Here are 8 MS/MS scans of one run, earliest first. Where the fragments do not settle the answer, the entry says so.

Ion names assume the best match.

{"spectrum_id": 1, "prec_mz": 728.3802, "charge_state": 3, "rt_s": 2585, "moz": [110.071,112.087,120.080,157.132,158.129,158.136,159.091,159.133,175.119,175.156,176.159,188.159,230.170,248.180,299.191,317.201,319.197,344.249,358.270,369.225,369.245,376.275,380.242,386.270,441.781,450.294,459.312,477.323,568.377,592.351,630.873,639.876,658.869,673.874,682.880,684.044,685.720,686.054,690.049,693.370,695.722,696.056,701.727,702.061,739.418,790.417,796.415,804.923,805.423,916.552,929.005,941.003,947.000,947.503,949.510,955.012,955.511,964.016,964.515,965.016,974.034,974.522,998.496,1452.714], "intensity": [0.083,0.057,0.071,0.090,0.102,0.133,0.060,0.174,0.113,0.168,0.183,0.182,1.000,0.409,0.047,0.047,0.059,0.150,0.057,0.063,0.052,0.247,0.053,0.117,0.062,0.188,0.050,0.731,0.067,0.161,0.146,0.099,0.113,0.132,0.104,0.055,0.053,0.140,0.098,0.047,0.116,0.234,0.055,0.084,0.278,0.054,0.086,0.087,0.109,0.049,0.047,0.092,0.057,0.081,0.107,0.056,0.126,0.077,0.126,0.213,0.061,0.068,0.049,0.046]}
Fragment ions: 376.275 = y1 +K(tmt); 477.323 = y2 +T; 592.351 = y3 +D; 739.418 = y4 +F; 998.496 = y7 +GSD; 386.270 = b1 +(tmt)-R; 459.312 = y2-H2O; 450.294 = b4-H3PO4++; 673.874 = b9-H3PO4++; 804.923 = b11-H3PO4++; 695.722 = precursor-H3PO4+++; 112.087 = Imm-R-NH3; 120.080 = Imm-F; 230.170 = cleaved tag; 696.056 = precursor-H3PO4+++ isotope; 805.423 = b11-H3PO4++ isotope
ID: (tmt)-RK(tmt)SS(ph)TSGSDFDTK(tmt)
Confidence in the match: 70%
Next best: (tmt)-RK(tmt)S(ph)STSGSDFDTK(tmt) (confidence 20%)
The fragments leave the site open.

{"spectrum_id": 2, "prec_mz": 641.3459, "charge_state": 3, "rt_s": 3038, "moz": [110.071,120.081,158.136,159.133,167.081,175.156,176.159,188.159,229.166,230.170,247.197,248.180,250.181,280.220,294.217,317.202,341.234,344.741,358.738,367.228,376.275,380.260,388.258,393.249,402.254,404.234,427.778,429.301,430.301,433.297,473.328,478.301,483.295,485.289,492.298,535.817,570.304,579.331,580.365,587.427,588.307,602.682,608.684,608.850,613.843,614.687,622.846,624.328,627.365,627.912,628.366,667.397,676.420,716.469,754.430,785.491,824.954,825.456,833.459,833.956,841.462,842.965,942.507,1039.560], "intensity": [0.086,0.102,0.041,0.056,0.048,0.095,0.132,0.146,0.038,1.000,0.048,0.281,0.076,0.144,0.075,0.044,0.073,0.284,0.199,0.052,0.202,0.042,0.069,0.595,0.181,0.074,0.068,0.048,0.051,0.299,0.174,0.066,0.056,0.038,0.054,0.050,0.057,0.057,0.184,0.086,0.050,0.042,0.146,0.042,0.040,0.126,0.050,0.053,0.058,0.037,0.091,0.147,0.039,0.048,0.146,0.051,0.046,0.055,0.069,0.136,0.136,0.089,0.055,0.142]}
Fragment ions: 376.275 = y1 +K(tmt); 433.297 = y2 +G; 580.365 = y3 +F; 667.397 = y4 +S; 754.430 = y5 +S; 841.462 = y6 +S; 942.507 = y7 +T; 1039.560 = y8 +P; 587.427 = b1 +(tmt)-K(tmt); 294.217 = b1++; 716.469 = b2 +E; 358.738 = b2++; 785.491 = b3-H3PO4; 393.249 = b3-H3PO4++; 492.298 = b5-H3PO4++; 535.817 = b6-H3PO4++; 579.331 = b7-H3PO4++; 622.846 = b8-H3PO4++; 608.684 = precursor-H3PO4+++; 120.081 = Imm-F; 230.170 = cleaved tag
ID: (tmt)-K(tmt)ES(ph)PTSSSFGK(tmt)
Confidence in the match: 99%
Next best: none in contention

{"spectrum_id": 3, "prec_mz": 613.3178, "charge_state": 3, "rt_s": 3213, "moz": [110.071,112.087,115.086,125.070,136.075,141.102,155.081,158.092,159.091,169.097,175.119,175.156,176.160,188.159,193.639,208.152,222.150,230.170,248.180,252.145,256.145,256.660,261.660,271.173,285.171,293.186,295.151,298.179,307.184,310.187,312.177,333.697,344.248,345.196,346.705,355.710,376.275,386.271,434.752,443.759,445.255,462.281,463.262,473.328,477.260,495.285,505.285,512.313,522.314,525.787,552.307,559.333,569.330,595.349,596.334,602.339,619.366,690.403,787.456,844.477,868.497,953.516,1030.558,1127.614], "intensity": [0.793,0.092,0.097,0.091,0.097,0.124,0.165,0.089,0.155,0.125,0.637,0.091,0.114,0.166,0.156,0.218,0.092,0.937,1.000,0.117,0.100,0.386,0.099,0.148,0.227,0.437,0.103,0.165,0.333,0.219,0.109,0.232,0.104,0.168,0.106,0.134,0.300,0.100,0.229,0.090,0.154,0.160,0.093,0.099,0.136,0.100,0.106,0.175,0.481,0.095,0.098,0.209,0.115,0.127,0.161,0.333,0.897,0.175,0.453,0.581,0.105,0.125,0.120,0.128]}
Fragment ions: 175.119 = y1 +R; 312.177 = y2 +H; 522.314 = y4 +PL; 261.660 = y4++; 619.366 = y5 +P; 310.187 = y5++; 690.403 = y6 +A; 787.456 = y7 +P; 844.477 = y8 +G; 1030.558 = y9 +W; 1127.614 = y10 +P; 386.271 = b1 +(tmt)-R; 193.639 = b1++; 222.150 = b2++ +G; 158.092 = y1-NH3; 295.151 = y2-NH3; 505.285 = y4-NH3; 602.339 = y5-NH3; 512.313 = b3-H3PO4; 256.660 = b3-H3PO4++; 307.184 = b4-H3PO4++; 355.710 = b5-H3PO4++; 953.516 = b7-H3PO4; 477.260 = b7-H3PO4++; 525.787 = b8-H3PO4++; 141.102 = internal-PA-CO; 155.081 = internal-GP; 169.097 = internal-PA; 445.255 = internal-PPLH; 110.071 = Imm-H; 112.087 = Imm-R-NH3; 159.091 = Imm-W; 230.170 = cleaved tag
ID: (tmt)-RGS(ph)TPWGPAPPLHR
Confidence in the match: 95%
Next best: none in contention

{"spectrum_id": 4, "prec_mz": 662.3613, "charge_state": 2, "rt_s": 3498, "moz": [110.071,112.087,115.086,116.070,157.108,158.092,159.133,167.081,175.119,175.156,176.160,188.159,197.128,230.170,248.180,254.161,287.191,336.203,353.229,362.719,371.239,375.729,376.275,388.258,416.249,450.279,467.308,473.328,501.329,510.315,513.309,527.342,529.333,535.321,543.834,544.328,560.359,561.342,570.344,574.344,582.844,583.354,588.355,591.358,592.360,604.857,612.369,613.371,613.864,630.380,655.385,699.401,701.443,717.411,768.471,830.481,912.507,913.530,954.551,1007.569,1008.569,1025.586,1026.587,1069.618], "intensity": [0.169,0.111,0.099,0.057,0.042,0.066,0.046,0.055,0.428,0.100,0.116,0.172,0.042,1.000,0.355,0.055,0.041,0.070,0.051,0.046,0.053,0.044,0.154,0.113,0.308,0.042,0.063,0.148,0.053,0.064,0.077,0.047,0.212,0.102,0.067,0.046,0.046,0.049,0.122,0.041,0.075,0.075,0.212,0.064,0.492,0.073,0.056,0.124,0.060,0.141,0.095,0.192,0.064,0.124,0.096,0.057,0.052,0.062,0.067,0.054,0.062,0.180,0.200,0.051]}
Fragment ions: 175.119 = y1 +R; 527.342 = y4 +PVR; 416.249 = b1 +(tmt)-W; 529.333 = b2 +L; 630.380 = b3 +T; 157.108 = y1-H2O; 158.092 = y1-NH3; 510.315 = y4-NH3; 612.369 = b3-H2O; 699.401 = b4-H3PO4; 388.258 = a1; 613.371 = precursor-H3PO4++; 353.229 = internal-PVR; 112.087 = Imm-R-NH3; 230.170 = cleaved tag
ID: (tmt)-WLTS(ph)PVRR
Confidence in the match: 98%
Next best: none in contention

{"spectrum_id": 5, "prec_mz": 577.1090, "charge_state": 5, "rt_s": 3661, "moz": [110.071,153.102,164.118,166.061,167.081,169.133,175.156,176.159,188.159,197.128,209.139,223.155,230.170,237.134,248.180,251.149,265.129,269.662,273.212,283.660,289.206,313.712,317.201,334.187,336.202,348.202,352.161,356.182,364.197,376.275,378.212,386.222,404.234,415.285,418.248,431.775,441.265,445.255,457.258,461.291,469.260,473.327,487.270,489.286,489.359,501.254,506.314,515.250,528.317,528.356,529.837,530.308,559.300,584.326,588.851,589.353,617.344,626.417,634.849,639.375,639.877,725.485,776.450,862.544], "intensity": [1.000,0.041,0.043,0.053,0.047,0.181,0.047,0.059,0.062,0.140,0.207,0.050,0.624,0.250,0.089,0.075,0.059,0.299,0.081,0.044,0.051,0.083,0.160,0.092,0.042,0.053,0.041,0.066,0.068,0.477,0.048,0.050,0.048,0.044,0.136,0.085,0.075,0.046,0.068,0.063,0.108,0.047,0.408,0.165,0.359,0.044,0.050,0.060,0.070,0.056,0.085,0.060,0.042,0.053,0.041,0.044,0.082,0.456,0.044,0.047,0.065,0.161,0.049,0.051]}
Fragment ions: 376.275 = y1 +K(tmt); 489.359 = y2 +I; 626.417 = y3 +H; 313.712 = y3++; 725.485 = y4 +V; 862.544 = y5 +H; 431.775 = y5++; 529.837 = y7++ +PV; 317.201 = b1 +(tmt)-S; 404.234 = b2 +S; 515.250 = b7++; 386.222 = b2-H2O; 487.270 = b3-H3PO4; 584.326 = b4-H3PO4; 289.206 = a1; 169.133 = internal-PV-CO; 197.128 = internal-PV; 209.139 = internal-HV-CO; 223.155 = internal-LH-CO; 237.134 = internal-HV; 251.149 = internal-LH; 334.187 = internal-PVH; 336.202 = internal-VHV; 348.202 = internal-PLH; 352.161 = internal-HVD; 445.255 = internal-PPLH; 110.071 = Imm-H; 230.170 = cleaved tag
ID: (tmt)-SST(ph)PPLHVHVDENTPVHVHIK(tmt)
Confidence in the match: 90%
Next best: (tmt)-SS(ph)TPPLHVHVDENTPVHVHIK(tmt) (confidence 5%)
The fragments leave the site open.

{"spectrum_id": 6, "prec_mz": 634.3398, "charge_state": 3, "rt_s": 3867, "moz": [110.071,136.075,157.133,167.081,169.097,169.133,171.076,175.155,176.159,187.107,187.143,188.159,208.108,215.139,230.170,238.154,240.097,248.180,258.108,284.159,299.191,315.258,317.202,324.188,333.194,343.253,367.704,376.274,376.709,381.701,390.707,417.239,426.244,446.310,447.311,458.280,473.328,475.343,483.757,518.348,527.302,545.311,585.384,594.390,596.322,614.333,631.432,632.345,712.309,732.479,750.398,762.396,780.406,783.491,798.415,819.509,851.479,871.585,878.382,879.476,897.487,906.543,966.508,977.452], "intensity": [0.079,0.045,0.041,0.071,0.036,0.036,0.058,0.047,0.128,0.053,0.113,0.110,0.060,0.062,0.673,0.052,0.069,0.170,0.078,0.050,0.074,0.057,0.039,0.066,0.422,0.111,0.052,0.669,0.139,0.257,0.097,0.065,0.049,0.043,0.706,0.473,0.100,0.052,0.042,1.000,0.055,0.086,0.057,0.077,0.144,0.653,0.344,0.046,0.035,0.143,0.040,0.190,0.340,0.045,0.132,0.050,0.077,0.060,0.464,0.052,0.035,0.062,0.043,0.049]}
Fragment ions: 376.274 = y1 +K(tmt); 447.311 = y2 +A; 518.348 = y3 +A; 631.432 = y4 +L; 732.479 = y5 +T; 819.509 = y6 +S; 906.543 = y7 +S; 343.253 = b1 +(tmt)-L; 458.280 = b2 +D; 545.311 = b3 +S; 712.309 = b4 +S(ph); 527.302 = b3-H2O; 614.333 = b4-H3PO4; 798.415 = b6-H3PO4; 878.382 = b6-H2O; 897.487 = b7-H3PO4; 977.452 = b7-H2O; 315.258 = a1; 169.097 = internal-SV-H2O; 187.107 = internal-SV; 187.143 = internal-TL-CO; 215.139 = internal-TL; 284.159 = internal-PSV; 230.170 = cleaved tag
ID: (tmt)-LDSS(ph)PSVSSTLAAK(tmt)
Confidence in the match: 95%
Next best: none in contention

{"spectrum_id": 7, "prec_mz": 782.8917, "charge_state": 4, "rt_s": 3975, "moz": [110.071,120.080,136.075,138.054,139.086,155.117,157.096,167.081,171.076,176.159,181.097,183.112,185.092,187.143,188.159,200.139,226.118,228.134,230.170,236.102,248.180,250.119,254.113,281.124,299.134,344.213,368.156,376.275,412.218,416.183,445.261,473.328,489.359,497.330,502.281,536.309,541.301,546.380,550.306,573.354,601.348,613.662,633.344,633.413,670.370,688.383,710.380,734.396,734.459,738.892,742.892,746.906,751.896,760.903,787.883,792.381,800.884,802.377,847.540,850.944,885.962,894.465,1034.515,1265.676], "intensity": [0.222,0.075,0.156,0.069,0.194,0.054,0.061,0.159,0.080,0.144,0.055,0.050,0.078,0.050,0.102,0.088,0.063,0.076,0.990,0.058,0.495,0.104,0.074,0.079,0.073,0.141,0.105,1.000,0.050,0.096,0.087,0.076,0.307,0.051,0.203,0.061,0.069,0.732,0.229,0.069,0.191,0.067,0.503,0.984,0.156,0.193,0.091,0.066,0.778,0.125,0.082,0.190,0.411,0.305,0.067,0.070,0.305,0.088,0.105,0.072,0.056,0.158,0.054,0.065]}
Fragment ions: 376.275 = y1 +K(tmt); 489.359 = y2 +L; 546.380 = y3 +G; 633.413 = y4 +S; 734.459 = y5 +T; 847.540 = y6 +L; 344.213 = b1 +(tmt)-N; 445.261 = b2 +T; 502.281 = b3 +G; 601.348 = b4 +V; 688.383 = b5 +S; 550.306 = b9++; 670.370 = b5-H2O; 541.301 = b9-H2O++; 1265.676 = b11-H3PO4; 633.344 = b11-H3PO4++; 710.380 = b13-H3PO4++; 760.903 = b14-H3PO4++; 800.884 = b14-H2O++; 573.354 = a4; 157.096 = internal-GV; 167.081 = internal-SP-H2O; 185.092 = internal-SP; 200.139 = internal-NL-CO; 228.134 = internal-NL; 281.124 = internal-PSN-H2O; 299.134 = internal-PSN; 412.218 = internal-PSNL; 230.170 = cleaved tag
ID: (tmt)-NTGVSPASRPS(ph)PGTPTS(ph)PSNLTSGLK(tmt)
Confidence in the match: 35%
Next best: (tmt)-NTGVSPASRPS(ph)PGT(ph)PTSPSNLTSGLK(tmt) (confidence 30%); (tmt)-NTGVSPASRPS(ph)PGTPTSPS(ph)NLTSGLK(tmt) (confidence 10%); (tmt)-NTGVSPAS(ph)RPSPGTPTS(ph)PSNLTSGLK(tmt) (confidence 5%)
The fragments leave the site open.

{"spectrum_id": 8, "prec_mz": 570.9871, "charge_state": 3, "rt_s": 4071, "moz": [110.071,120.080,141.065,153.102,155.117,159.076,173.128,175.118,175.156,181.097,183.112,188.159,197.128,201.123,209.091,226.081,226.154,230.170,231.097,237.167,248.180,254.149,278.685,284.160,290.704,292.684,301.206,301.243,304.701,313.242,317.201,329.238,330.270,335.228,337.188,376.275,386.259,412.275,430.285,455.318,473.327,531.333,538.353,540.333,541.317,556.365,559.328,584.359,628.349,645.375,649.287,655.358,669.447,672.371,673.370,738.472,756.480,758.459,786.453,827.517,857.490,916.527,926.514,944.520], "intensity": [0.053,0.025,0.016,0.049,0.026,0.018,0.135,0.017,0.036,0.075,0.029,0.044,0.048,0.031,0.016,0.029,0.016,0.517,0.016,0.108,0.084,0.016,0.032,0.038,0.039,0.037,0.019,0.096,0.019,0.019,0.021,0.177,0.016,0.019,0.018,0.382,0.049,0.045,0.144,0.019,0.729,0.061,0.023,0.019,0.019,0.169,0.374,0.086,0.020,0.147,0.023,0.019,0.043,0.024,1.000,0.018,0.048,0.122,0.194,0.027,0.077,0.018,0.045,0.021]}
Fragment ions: 376.275 = y1 +K(tmt); 473.327 = y2 +P; 237.167 = y2++; 329.238 = b1 +(tmt)-V; 430.285 = b2 +T; 559.328 = b3 +E; 673.370 = b4 +N; 786.453 = b5 +L; 857.490 = b6 +A; 944.520 = b7 +S; 455.318 = y2-H2O; 556.365 = y3-H3PO4; 278.685 = y3-H3PO4++; 669.447 = y4-H3PO4; 335.228 = y4-H3PO4++; 756.480 = y5-H3PO4; 827.517 = y6-H3PO4; 412.275 = b2-H2O; 541.317 = b3-H2O; 655.358 = b4-H2O; 926.514 = b7-H2O; 301.243 = a1; 531.333 = a3; 645.375 = a4; 758.459 = a5; 916.527 = a7; 141.065 = internal-AS-H2O; 159.076 = internal-AS; 173.128 = internal-SL-CO; 183.112 = internal-SL-H2O; 201.123 = internal-SL; 231.097 = internal-TE; 230.170 = cleaved tag
ID: (tmt)-VTENLASLT(ph)PK(tmt)
Confidence in the match: 99%
Next best: none in contention

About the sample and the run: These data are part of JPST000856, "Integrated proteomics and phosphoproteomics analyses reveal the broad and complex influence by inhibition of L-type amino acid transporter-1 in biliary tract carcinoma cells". Sample species: Homo sapiens. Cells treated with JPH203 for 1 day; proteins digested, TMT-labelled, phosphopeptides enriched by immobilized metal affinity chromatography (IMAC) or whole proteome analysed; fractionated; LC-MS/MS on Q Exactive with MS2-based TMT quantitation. Proteolytic enzyme: trypsin. Recorded on Q Exactive.